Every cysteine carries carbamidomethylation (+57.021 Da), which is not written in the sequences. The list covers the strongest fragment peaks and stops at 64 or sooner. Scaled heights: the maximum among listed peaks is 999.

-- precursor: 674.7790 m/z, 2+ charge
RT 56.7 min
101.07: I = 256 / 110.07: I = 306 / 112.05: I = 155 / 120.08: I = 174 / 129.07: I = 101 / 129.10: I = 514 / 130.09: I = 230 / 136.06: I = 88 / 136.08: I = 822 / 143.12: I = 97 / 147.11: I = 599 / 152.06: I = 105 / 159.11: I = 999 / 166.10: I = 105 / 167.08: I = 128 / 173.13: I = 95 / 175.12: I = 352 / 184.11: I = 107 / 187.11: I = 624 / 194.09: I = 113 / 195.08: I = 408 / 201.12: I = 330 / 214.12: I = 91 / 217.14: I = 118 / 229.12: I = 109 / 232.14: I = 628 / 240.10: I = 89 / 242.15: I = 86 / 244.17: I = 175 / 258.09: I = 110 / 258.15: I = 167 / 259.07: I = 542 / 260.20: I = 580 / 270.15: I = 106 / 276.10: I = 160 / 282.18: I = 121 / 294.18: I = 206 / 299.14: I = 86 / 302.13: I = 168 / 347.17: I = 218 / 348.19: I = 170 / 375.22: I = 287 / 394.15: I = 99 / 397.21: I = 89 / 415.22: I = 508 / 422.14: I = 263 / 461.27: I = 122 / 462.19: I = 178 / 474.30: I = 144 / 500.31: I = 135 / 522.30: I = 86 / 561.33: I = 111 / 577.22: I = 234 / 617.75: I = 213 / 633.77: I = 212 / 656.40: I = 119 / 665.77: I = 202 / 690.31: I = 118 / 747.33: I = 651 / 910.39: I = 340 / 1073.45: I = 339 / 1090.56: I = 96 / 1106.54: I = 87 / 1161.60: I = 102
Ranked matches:
1. QM[+15.9949]YYGIDDDGR | 99%
Mods: oxidation on M2
Formula: C56H81N15O22S
Share of listed intensity explained: 35%
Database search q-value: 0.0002
Peak identities:
* 136.08 = Y immonium
* 747.33 = y7
* 232.14 = y2
* 259.07 = b2-NH3
* 175.12 = y1
* 910.39 = y8
* 1073.45 = y9
* 422.14 = b3-NH3
* 101.07 = a1
* 577.22 = y5
* 347.17 = y3
* 665.77 = parent-H2O²⁺
* 462.19 = y4
* 276.10 = b2
* 690.31 = y6
* 258.09 = b2-H2O

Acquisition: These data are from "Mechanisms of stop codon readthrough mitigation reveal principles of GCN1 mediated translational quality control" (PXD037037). The study's record names Caenorhabditis elegans and Homo sapiens. Proteins were digested with trypsin. Which instrument and fragmentation? Q Exactive HF and HCD.